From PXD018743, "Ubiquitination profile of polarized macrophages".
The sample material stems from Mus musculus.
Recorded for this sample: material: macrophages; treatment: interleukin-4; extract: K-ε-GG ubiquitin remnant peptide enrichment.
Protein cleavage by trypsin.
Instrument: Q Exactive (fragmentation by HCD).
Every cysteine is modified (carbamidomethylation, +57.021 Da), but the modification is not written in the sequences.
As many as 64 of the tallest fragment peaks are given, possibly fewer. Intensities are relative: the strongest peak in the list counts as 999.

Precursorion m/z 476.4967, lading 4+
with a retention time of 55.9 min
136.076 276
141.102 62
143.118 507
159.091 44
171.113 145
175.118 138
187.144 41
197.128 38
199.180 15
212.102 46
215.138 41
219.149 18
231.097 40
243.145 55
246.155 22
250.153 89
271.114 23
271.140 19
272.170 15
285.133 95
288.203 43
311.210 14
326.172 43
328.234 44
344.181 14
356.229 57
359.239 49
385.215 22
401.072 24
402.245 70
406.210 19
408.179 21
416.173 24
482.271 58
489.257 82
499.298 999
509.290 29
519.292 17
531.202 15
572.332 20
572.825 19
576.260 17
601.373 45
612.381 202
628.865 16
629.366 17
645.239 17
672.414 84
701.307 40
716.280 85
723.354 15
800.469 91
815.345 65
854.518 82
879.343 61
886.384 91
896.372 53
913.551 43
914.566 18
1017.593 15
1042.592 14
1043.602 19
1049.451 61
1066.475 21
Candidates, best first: {"AVFHMDNAYK[+114.0429]IPNIR": "confident, 99%"}
PTMs: a diglycine remnant of ubiquitin on K10
Elemental formula: C85H131N25O23S
Monoisotopic mass: 1901.9570 Da
Explained intensity: 71%
Cleavages seen: 10 of 14
Protein's organism: Mus musculus
Neutral mass: 1901.958 Da
Order not shown by the fragments: A1-V2, F3-D6
Peak identities:
136.076: Imm-Y
143.118: a2
171.113: b2
175.118: y1
212.102: internal PN
250.153: y4^2+
285.133: internal FH
288.203: y2
328.234: internal K[+114.0429]I-CO
356.229: internal K[+114.0429]I
385.215: y3-NH3
402.245: y3
406.210: internal YK[+114.0429]
408.179: b7^2+
416.173: internal FHM
482.271: y4-NH3
499.298: y4
509.290: y7^2+
519.292: internal YK[+114.0429]I
531.202: internal FHMD
612.381: y5
701.307: b6
815.345: b7
854.518: y6
886.384: b8
1049.451: b9